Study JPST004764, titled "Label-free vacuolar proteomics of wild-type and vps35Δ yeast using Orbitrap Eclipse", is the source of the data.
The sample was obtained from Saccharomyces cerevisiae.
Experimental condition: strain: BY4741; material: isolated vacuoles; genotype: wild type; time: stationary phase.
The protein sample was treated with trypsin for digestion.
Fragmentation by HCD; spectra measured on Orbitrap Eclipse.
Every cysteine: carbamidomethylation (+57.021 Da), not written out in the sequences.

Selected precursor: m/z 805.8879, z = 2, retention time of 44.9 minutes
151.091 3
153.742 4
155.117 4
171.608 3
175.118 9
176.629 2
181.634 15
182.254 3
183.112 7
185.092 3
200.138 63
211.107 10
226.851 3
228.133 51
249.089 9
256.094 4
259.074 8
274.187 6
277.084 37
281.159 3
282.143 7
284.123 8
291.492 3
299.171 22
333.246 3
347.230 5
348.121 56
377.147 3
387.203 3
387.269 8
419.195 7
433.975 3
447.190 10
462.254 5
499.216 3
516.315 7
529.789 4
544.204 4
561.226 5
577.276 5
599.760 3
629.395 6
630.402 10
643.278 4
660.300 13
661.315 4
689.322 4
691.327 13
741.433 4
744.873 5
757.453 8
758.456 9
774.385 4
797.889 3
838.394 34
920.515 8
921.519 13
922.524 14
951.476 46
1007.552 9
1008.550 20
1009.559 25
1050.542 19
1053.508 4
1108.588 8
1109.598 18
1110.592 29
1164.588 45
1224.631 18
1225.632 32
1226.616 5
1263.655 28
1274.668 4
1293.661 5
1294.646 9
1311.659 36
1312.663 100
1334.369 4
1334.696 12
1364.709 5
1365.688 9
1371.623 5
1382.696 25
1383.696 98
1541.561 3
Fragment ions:
mz,ion
249.09,a2
259.07,b2-H2O
277.08,b2
284.12,b3-CH4SO
347.23,y3
348.12,b3
377.15,int(FND)
419.20,a4
447.19,b4
462.25,y4
544.20,b5-NH3
561.23,b5
577.28,y5
643.28,b6-NH3
660.30,b6
691.33,y6
838.39,y7
951.48,y8
1050.54,y9
1164.59,y10
1263.66,y11
1334.70,y12
Sequences that fit:
#1 M(+15.99)EAVNVIFNDDSIK, 99%
Calculated monoisotopic mass: 1609.7658 Da | Bonds covered: 10 of 13 | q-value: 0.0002 | Protein: Intermembrane lipid transfer protein VPS13 (VPS13, Q07878) | Location: 1070-1083 | Organism: Saccharomyces cerevisiae | Precursor neutral mass: 1609.761 Da